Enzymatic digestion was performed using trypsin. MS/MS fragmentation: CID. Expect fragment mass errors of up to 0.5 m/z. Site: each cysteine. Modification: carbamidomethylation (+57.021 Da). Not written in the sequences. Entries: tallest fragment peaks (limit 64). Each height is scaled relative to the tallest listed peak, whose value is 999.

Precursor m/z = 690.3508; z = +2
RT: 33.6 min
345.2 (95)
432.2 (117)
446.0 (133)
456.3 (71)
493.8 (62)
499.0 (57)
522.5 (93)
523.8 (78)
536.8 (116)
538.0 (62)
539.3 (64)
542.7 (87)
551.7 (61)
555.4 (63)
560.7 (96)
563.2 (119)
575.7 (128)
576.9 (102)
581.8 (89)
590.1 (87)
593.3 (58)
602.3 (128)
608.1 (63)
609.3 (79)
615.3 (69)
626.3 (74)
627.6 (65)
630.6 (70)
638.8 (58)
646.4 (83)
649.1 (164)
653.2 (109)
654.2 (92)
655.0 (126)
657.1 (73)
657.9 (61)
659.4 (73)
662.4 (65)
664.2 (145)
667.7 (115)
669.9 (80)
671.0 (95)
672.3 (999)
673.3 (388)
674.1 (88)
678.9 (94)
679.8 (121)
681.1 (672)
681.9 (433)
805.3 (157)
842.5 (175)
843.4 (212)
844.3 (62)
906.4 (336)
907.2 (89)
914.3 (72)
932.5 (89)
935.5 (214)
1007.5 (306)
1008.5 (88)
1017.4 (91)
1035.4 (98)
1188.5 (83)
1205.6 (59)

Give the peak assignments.
345.2	y3
432.2	y4
563.2	y5
805.3	y7
906.4	y8
1007.5	y9
560.7	y10++
1035.4	b10
1205.6	b12
551.7	y10-H2O++
456.3	b5-H2O
672.3	b7-NH3
1017.4	b10-H2O
1188.5	b12-NH3
681.1	precursor-H2O++
673.3	b7-NH3 13C
1008.5	y9 13C

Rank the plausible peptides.
TGTLTTNQMSAVR
Chance of being right: 0.99

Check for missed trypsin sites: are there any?
The peptide contains none.